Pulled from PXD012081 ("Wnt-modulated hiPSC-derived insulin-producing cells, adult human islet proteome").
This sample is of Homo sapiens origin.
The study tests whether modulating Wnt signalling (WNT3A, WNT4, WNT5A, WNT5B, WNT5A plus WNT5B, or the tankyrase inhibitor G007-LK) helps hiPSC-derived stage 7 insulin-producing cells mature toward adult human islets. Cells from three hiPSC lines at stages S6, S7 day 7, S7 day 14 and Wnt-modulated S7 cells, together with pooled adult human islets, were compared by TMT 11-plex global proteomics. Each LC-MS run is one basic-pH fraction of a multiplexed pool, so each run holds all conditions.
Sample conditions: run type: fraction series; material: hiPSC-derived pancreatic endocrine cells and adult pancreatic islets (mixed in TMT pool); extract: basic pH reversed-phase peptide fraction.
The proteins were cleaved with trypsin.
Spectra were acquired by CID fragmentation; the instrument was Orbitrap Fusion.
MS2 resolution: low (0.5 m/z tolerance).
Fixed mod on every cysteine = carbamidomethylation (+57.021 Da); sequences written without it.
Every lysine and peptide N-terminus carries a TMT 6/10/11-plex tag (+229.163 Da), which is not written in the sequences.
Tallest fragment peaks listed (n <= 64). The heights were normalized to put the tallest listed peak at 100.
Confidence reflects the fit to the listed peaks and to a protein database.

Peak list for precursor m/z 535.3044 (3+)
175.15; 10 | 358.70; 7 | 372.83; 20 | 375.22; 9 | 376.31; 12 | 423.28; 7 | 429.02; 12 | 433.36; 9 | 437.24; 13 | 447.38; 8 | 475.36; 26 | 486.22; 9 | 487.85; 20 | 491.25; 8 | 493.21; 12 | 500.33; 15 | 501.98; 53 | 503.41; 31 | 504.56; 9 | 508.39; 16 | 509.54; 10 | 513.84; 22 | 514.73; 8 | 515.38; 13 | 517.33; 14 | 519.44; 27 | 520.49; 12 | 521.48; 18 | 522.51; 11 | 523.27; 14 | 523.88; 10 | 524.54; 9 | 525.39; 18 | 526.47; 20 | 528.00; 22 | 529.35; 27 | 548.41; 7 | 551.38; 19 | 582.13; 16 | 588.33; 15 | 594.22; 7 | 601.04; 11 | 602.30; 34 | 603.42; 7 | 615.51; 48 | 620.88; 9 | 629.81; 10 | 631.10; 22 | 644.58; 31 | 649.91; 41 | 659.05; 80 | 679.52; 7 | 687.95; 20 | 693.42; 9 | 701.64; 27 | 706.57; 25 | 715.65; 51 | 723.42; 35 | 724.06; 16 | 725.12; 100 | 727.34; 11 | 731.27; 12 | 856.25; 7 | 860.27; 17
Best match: SSALREEVQSLR (confidence 0.99)
Modifications: only the fixed ones | Formula: C64[13C]4H119N20[15N]O23 | Calculated mass: 1602.8892 Da | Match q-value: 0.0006 | Source protein: Nuclear mitotic apparatus protein 1 (NUMA1, Q14980) | Protein positions: 1287-1298 | Protein's organism: Homo sapiens | Measured neutral mass: 1602.891 Da | Order not fixed by the main ion series: none
Ion assignments: 659.05 -> b10(2+); 501.98 -> b7(2+); 715.65 -> b11(2+); 615.51 -> b9(2+); 649.91 -> b10-18(2+); 602.30 -> y5; 503.41 -> y4; 644.58 -> y11(2+); 475.36 -> b3; 372.83 -> b5(2+); 551.38 -> b8(2+); 588.33 -> b4; 437.24 -> b6(2+); 376.31 -> a2; 731.27 -> y6; 601.04 -> y10(2+); 175.15 -> y1; 375.22 -> y3; 504.56 -> y4 M+1; 447.38 -> a3; 603.42 -> y5 M+1